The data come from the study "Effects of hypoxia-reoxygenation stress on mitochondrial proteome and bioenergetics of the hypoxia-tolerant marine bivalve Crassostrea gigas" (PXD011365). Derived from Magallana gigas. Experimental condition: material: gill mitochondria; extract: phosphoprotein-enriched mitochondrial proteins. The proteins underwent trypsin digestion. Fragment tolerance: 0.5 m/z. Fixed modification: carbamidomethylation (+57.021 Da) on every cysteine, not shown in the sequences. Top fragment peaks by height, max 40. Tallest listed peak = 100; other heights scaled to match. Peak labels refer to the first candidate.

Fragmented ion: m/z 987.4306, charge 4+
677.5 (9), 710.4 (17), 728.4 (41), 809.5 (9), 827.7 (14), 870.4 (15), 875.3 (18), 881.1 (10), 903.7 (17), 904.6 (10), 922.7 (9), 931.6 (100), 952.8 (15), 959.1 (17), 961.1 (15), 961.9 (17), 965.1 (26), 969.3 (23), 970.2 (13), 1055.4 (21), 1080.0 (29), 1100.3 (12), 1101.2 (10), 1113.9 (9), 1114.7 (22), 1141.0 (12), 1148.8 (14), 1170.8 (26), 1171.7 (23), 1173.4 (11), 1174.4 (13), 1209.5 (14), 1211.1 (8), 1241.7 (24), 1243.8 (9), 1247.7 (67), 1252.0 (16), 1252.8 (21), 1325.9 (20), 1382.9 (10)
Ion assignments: y6 = 710.4, y7 = 870.4, y9 = 1055.4, b14++ = 728.4, b22++ = 1170.8, b24++ = 1325.9, b25++ = 1382.9, b7-H2O = 677.5
Likeliest peptide: SPNIVLADADMEQAVETSHFALYFNQGQCCCAGSR (probable, 90%)
Molecular formula: C165H252N48O57S4
Calculated mass: 3945.7179 Da
Error: -6.2 ppm
Cleavages seen: 7 of 34
Measured neutral mass: 3945.693 Da